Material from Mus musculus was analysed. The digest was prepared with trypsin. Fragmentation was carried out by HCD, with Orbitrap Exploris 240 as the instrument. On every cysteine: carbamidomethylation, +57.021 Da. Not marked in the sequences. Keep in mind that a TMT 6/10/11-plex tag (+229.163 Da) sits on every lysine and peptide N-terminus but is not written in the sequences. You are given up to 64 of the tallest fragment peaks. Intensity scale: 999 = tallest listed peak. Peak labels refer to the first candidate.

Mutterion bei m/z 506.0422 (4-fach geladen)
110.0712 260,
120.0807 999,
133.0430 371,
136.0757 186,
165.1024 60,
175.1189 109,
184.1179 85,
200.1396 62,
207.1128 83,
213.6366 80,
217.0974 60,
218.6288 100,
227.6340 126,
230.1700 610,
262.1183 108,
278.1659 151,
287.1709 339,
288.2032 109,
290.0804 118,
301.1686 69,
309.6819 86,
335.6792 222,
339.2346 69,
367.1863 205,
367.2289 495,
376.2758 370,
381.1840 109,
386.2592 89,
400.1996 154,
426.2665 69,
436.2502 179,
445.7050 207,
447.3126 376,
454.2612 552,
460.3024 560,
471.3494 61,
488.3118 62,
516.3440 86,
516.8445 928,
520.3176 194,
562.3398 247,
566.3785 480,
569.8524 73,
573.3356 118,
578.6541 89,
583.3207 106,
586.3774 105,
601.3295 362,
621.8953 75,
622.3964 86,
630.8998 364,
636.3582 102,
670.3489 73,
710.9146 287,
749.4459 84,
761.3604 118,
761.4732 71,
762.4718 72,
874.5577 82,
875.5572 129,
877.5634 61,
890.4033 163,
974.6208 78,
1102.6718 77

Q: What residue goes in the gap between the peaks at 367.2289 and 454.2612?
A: A residue mass of 87.0320, that of serine (S), matches the observed gap of 87.0323.

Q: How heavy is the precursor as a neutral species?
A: That works out to 2020.140 Da: (m/z − 1.00728) × 4.

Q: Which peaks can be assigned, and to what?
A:
Imm-H: 110.07
Imm-F: 120.08
Imm-C(cam): 133.04
b1(2+): 184.12
b2-H2O(2+): 218.63
b2(2+): 227.63
whole tag: 230.17
CE internal: 290.08
b3(2+): 301.17
a1: 339.23
b1: 367.23
y1: 376.28
b4(2+): 381.18
a2: 426.27
b2-H2O: 436.25
b5(2+): 445.71
y2: 447.31
b2: 454.26
y4(2+): 460.30
LK internal: 471.35
y5(2+): 516.84
y3: 562.34
y6(2+): 566.38
a3: 573.34
b3-H2O: 583.32
LKD internal: 586.38
b3: 601.33
y7-H2O(2+): 621.90
y7-H2O(2+) 13C: 622.40
y7(2+): 630.90
y8(2+): 710.91
b4: 761.36
b5: 890.40

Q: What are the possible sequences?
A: HSFCEVLKDAK
Certainty: secure

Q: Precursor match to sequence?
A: The expected m/z is 506.0419, making the error +0.6 ppm.

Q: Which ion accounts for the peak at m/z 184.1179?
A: m/z 184.1179 is assigned as b1(2+), that is, the first residue (H), charge 2+.

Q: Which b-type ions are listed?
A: b1, b2, b3, b4 and b5.